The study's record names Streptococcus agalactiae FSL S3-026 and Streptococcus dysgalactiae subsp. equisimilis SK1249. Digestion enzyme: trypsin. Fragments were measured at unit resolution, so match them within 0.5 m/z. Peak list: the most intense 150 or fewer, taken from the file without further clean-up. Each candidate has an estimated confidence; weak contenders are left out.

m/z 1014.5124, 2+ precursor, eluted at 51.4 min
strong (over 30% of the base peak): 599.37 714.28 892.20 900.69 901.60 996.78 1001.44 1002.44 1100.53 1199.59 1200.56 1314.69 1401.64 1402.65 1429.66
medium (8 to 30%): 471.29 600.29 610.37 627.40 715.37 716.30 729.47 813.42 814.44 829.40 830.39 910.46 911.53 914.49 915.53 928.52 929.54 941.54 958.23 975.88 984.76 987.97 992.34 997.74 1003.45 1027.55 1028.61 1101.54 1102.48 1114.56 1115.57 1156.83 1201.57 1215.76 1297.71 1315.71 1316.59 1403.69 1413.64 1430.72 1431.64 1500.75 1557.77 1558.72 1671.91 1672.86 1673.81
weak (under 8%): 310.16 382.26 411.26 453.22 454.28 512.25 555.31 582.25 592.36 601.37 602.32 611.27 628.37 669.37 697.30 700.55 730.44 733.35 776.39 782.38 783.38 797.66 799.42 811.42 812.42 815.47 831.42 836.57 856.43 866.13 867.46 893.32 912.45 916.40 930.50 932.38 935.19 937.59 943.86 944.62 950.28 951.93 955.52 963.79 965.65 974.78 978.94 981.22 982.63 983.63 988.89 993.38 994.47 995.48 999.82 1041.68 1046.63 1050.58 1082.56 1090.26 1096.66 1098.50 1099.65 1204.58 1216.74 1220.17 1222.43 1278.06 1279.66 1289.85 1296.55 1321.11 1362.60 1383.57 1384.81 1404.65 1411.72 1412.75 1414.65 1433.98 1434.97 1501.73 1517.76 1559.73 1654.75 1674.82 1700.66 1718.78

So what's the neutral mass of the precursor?
Multiplying (m/z − 1.00728) by 2 gives a neutral mass of 2027.010 Da.

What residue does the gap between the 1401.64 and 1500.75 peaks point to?
Gap 99.11: valine (V), residue mass 99.07.

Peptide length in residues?
19 residues long.

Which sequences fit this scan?
LDKNGVSDVVSTVDSTTYK, 0.99

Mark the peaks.
310.16 y2, 411.26 y3, 453.22 b4-H2O, 454.28 b4-NH3, 471.29 b4, 512.25 y4, 582.25 y5-NH3, 599.37 y5, 600.29 y5 13C, 610.37 b6-NH3, 611.27 b6-NH3 13C, 627.40 b6, 628.37 b6 13C, 714.28 y6, 715.37 y6 13C, 811.42 b8-H2O, 812.42 b8-NH3, 813.42 y7, 814.44 y7 13C, 829.40 b8, 830.39 b8 13C, 900.69 y17²⁺, 910.46 b9-H2O, 911.53 b9-H2O 13C, 914.49 y8, 915.53 y8 13C, 928.52 b9, 929.54 b9 13C, 941.54 b18²⁺, 958.23 y18²⁺, 1001.44 y9, 1002.44 y9 13C, 1027.55 b10, 1082.56 y10-H2O, 1100.53 y10, 1101.54 y10 13C, 1114.56 b11, 1115.57 b11 13C, 1199.59 y11, 1200.56 y11 13C, 1314.69 y12 or b13, 1383.57 y13-H2O, 1401.64 y13, 1402.65 y13 13C, 1411.72 b14-H2O, 1412.75 b14-NH3, 1413.64 b14-NH3 13C, 1429.66 b14, 1430.72 b14 13C, 1500.75 y14, 1501.73 y14 13C, 1557.77 y15, 1558.72 y15 13C, 1654.75 y16-NH3, 1671.91 y16, 1672.86 y16 13C, 1718.78 b17